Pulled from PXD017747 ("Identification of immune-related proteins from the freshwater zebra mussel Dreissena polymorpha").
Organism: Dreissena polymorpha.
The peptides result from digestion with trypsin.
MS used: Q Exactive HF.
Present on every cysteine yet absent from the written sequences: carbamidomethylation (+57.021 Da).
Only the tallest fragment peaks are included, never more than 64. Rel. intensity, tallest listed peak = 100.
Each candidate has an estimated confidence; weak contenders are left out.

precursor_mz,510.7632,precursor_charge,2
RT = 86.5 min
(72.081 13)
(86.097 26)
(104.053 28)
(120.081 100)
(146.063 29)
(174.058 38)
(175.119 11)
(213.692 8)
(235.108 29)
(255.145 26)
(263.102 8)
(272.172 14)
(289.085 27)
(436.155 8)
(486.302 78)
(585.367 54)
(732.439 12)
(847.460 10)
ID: [+42.0106]-MDFVTLPR (prob. 0.99)
Modifications: acetylation on the N-terminus
Calculated mass: 1019.5110 Da
Matched intensity: 98%
Bond coverage: 6 of 7
Observed mass: 1019.512 Da
Stretches of unproven order: T5-L6
What each peak is: 120.081 = F immonium, 486.302 = y(4), 585.367 = y(5), 174.058 = b(1), 235.108 = int. DF-CO, 146.063 = a(1), 104.053 = M immonium, 289.085 = b(2), 255.145 = y(2)-NH3, 86.097 = L/I immonium, 272.172 = y(2), 72.081 = V immonium, 732.439 = y(6), 175.119 = y(1), 847.460 = y(7), 436.155 = b(3), 263.102 = int. DF